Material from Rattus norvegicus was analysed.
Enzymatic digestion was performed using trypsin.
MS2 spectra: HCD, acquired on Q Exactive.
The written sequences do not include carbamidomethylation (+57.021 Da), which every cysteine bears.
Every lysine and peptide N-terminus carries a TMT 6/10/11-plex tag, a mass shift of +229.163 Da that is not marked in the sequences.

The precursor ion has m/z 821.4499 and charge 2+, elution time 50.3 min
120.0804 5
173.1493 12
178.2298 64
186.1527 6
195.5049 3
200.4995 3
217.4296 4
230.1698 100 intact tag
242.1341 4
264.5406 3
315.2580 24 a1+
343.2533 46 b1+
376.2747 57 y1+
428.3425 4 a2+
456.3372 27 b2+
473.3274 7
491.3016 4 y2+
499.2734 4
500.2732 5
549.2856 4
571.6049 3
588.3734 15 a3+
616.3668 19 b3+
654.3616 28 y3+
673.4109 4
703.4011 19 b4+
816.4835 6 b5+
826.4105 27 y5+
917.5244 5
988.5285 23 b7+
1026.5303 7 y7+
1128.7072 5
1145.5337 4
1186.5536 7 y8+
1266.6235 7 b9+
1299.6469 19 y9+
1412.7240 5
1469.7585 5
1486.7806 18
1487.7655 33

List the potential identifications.
- LLCSIGDYDK, confident

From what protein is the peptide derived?
SKI3 subunit of superkiller complex (Skic3, D3ZL50), residues 1029 to 1038 (shared; other genes: 1).

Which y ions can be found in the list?
y1, y2, y3, y5, y7, y8 and y9.

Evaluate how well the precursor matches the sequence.
By calculation the m/z is 821.4497, which means an error of +0.2 ppm.

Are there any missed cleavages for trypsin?
There are none.